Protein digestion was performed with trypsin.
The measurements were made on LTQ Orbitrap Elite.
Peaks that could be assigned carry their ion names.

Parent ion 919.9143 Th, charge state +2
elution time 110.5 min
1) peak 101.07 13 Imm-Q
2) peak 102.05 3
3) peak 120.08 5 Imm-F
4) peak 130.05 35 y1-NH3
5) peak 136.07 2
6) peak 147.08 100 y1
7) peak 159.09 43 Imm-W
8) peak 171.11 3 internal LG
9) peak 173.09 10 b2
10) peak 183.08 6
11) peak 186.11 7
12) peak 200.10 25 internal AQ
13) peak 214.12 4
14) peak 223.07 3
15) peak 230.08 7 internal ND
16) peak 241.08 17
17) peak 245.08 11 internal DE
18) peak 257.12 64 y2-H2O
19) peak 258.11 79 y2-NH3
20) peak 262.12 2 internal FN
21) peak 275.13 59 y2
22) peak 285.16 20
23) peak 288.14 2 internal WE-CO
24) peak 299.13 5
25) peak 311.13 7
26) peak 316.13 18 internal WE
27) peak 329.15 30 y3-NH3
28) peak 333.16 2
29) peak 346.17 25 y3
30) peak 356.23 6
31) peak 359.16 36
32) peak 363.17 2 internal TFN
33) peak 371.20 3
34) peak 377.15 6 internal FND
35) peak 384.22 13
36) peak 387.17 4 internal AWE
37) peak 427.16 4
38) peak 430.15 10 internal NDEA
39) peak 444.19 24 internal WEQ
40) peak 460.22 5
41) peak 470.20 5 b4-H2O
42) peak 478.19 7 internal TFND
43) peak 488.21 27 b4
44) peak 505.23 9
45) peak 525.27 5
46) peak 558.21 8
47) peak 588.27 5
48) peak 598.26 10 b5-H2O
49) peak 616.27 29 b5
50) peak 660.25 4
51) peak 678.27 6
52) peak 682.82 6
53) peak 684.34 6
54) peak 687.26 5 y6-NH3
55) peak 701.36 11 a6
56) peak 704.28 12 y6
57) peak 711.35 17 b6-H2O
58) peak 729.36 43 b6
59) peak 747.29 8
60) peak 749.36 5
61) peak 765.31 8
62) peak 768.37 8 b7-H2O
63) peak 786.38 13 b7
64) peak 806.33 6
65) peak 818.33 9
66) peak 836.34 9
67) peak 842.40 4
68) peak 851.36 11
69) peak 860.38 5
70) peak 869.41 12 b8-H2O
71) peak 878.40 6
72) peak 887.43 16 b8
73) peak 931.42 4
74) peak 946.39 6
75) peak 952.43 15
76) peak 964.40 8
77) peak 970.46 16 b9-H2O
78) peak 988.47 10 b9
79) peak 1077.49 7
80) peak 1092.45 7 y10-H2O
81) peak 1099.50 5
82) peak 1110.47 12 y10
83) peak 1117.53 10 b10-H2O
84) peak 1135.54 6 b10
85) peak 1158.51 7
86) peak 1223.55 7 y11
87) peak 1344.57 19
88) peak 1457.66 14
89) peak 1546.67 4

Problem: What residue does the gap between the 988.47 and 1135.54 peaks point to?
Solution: The residue mass of phenylalanine (F) is 147.07, which matches the gap of 147.07.

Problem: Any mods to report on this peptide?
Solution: Nope.

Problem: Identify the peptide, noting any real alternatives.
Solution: TAWEQLGTTFNDEAQQ [high, 99%]